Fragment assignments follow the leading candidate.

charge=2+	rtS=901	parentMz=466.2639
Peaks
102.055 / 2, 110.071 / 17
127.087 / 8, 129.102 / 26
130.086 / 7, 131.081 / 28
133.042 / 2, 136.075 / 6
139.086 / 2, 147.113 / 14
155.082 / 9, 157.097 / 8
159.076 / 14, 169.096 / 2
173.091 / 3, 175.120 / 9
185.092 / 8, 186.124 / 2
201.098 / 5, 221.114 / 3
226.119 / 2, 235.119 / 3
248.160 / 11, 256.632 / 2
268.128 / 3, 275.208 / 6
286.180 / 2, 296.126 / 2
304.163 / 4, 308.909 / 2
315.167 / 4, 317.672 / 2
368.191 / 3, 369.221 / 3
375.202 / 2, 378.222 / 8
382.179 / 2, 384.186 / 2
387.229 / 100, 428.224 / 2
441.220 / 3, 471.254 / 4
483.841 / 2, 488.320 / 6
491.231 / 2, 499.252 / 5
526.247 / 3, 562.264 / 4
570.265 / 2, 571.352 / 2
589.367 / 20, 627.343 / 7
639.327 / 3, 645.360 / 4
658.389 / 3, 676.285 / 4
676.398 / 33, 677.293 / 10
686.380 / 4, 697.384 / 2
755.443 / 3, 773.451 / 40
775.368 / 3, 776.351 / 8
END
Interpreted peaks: y1 at 147.113 | y2 at 275.208 | y5 at 488.320 | y6 at 589.367 | y7 at 676.398 | y8 at 773.451 | y8++ at 387.229 | b2 at 159.076 | y1-H2O at 129.102 | y1-NH3 at 130.086 | y6-H2O at 571.352 | y6-H2O++ at 286.180 | y7-H2O at 658.389 | y8-H2O at 755.443 | y8-H2O++ at 378.222 | a2 at 131.081 | int GV at 157.097 | int AP at 169.096 | int PS at 185.092 | int TGGV at 315.167 | int PSTGGV at 499.252
Leading candidate: SAPSTGGVKK, probability 0.99
Modified residues: none; Formula: C39H70N12O14; Calculated monoisotopic mass: 930.5134 Da; Error: -0.2 ppm; Share of listed intensity explained: 65%; Cleavages seen: 6 of 9; Observed mass: 930.513 Da; Residues whose order the peaks leave open: S1-A2, G6-V8

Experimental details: Conditions of this sample: run type: standard. Fragmentation type: HCD. The sample consists of synthetic peptides.